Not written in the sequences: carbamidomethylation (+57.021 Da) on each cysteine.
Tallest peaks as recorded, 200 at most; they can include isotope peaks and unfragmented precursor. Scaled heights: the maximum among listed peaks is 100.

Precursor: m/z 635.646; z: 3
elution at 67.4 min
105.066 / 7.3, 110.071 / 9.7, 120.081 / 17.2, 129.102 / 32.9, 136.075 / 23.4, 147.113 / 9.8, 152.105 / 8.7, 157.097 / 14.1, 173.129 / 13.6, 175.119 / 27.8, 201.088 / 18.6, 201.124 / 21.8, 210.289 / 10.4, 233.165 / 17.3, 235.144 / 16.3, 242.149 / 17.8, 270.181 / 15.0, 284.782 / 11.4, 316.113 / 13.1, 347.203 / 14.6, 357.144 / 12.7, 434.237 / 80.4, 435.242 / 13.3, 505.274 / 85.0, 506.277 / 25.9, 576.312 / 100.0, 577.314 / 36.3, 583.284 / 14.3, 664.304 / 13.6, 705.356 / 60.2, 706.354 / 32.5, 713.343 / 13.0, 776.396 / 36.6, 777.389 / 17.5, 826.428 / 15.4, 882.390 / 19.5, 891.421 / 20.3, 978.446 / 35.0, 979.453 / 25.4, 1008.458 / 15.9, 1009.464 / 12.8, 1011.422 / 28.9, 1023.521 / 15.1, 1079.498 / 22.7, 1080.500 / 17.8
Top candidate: GVLQAEDITSDAEAASATR
Posterior probability: 99%
Also possible: n/a
Chemical formula: C77H129N23O33; Monoisotopic mass: 1903.9123 Da; Intensity explained: 71%; Protein's organism: Toxoplasma gondii; Precursor neutral mass: 1903.916 Da
What each peak is: [(576.312, "y6"), (505.274, "y5"), (434.237, "y4"), (705.356, "y7"), (776.396, "y8"), (577.314, "y6 M+1"), (978.446, "y10"), (129.102, "a2"), (706.354, "y7 M+1"), (175.119, "y1"), (506.277, "y5 M+1"), (979.453, "y10 M+1"), (1079.498, "y11"), (891.421, "y9"), (201.088, "internal-AE"), (242.149, "internal-LQ"), (1080.500, "y11 M+1"), (826.428, "b8"), (270.181, "b3"), (347.203, "y3"), (157.097, "b2"), (435.242, "y4 M+1"), (316.113, "internal-AED"), (713.343, "b7")]

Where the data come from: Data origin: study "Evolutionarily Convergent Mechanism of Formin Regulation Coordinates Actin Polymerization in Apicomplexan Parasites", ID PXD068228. Origin (species): Toxoplasma gondii ME49. Conditions of this sample: strain: ME49; extract: in-gel tryptic digest. Proteins were subjected to digestion with trypsin. Mass spectrometer: Orbitrap Eclipse.